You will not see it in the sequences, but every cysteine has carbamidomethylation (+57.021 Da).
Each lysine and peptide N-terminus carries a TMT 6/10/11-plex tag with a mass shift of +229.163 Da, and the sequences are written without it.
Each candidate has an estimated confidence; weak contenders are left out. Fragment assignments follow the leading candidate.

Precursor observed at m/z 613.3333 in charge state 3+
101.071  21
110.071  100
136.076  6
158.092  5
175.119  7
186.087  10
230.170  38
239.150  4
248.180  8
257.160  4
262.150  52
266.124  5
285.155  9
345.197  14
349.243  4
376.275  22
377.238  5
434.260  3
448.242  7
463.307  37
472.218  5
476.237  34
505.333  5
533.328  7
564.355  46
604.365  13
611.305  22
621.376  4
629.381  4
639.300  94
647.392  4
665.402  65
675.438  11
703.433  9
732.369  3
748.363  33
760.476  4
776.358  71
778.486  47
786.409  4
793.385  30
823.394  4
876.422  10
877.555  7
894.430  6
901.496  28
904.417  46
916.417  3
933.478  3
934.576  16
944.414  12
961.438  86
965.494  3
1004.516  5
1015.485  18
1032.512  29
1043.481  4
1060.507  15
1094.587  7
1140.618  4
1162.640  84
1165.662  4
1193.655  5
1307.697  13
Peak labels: 376.28 is y1, 463.31 is y2, 564.36 is y3, 665.40 is y4, 778.49 is y5, 877.56 is y6, 934.58 is y7, 345.20 is b1, 476.24 is b2, 639.30 is b3, 776.36 is b4, 904.42 is b5, 961.44 is b6, 1060.51 is b7, 647.39 is y4-H2O, 760.48 is y5-H2O, 944.41 is b6-NH3, 472.22 is b6-H2O^2+, 1043.48 is b7-NH3, 448.24 is a2, 611.31 is a3, 748.36 is a4, 876.42 is a5, 1032.51 is a7, 158.09 is QG-CO internal, 186.09 is QG internal, 266.12 is HQ internal, 285.16 is QGV internal, 101.07 is Imm-Q, 110.07 is Imm-H, 136.08 is Imm-Y, 230.17 is cleaved tag
Top hit: DMYHQGVLTTSK - 99%
Explained intensity: 72%
Bond coverage: 11 of 11
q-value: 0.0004
Precursor neutral mass: 1836.978 Da
Order taken from the database: none

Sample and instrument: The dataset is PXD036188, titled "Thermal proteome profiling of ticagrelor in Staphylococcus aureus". This sample is of Staphylococcus aureus origin. Experimental condition: tmt mix: ticagrelor doses and temperatures (2D thermal proteome profiling). enzyme=trypsin. Analysis was carried out on Q Exactive.